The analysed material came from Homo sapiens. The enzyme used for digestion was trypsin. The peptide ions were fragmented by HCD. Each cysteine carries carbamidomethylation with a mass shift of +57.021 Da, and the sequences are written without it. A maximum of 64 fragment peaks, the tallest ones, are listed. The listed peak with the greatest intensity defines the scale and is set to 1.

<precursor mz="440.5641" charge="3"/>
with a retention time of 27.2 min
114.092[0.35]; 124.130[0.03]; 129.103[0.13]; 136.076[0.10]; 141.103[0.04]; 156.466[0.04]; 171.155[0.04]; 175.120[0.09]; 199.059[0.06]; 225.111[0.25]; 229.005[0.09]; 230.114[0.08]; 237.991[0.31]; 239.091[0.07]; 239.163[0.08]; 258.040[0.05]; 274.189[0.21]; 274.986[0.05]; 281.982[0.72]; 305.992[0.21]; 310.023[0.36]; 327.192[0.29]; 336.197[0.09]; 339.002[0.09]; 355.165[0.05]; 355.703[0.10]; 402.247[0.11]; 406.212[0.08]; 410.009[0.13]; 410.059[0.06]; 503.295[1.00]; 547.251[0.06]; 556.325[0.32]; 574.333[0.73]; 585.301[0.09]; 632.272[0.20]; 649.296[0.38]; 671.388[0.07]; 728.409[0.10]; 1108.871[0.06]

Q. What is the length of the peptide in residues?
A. Peptide length = 12 residues.

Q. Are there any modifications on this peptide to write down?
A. No, none to report.

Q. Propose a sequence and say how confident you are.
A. NEKGYGPATQVR
Assignment confidence: very high, 99%
Runners-up: n/a

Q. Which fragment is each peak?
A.
136.08	immonium Y
175.12	y1
230.11	internal TQ
274.19	y2
327.19	y6-H2O++
336.20	y6++
355.17	b3-NH3
355.70	y7-H2O++
402.25	y3
406.21	internal KGYG
503.30	y4
556.33	y5-H2O
574.33	y5
632.27	b6-NH3
649.30	b6
671.39	y6
728.41	y7

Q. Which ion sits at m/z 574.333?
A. m/z 574.333 is due to y5, that is, the last 5 residues (ATQVR), charge 1+.

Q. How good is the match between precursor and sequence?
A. Theoretical m/z = 440.5616, thus error = +5.7 ppm.

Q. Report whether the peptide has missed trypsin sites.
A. 1; cleavage was missed after K3.

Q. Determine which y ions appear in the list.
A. y1, y2, y3, y4, y5, y6 and y7.